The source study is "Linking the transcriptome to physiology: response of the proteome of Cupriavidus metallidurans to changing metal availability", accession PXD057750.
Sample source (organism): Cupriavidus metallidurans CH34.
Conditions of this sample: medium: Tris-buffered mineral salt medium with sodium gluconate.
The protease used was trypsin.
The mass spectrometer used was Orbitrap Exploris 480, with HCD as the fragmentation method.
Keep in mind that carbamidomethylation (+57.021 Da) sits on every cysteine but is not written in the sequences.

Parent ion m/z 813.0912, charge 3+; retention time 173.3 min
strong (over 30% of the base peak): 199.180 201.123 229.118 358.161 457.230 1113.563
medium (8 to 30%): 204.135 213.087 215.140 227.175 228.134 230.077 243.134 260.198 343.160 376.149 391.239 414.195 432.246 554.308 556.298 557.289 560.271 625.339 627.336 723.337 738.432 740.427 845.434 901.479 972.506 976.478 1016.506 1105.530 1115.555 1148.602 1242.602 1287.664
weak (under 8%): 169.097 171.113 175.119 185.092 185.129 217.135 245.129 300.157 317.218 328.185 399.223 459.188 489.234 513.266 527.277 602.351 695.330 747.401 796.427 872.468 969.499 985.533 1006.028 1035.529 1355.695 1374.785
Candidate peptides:
1. DIEVVAINDLLEPDYLAYMLK	99%
PTMs: none; Calculated monoisotopic mass: 2436.2498 Da; Error: +0.8 ppm; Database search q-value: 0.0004; Source protein: Glyceraldehyde-3-phosphate dehydrogenase (cbbG2, Q1LJ24); Taxon: Cupriavidus metallidurans; Measured neutral mass: 2436.252 Da; Stretches of unproven order: D1-I2, N8-D9, L20-K21
Fragment assignments: internal VA 171.11 | internal PD-CO 185.09 | internal AI 185.13 | a2 201.12 | internal PD 213.09 | internal IE-CO 215.14 | internal IN 228.13 | b2 229.12 | internal ND 230.08 | internal IE 243.13 | y2 260.20 | internal EVV 328.19 | internal IND 343.16 | b3 358.16 | internal PDY 376.15 | y3 391.24 | internal EVVA 399.22 | b4 457.23 | internal PDYL 489.23 | y4 554.31 | b5 556.30 | y9++ 557.29 | internal PDYLA 560.27 | y5 625.34 | b6 627.34 | internal PDYLAY 723.34 | y6 738.43 | b7 740.43 | y7 901.48 | b9 969.50 | y8 1016.51 | y9 1113.56 | y10 1242.60 | y11 1355.70
Likely interfering peptide: IIGGGIVGTHAGDLISEVCLAIEMGADAVDIGK, charge 4, m/z 813.67; its peaks: y2 204.14 | b2 227.18 | y3 317.22 | y4 432.25 | y6 602.35 | y9 845.43 | y10 976.48 | b13 1148.60 | b15 1374.79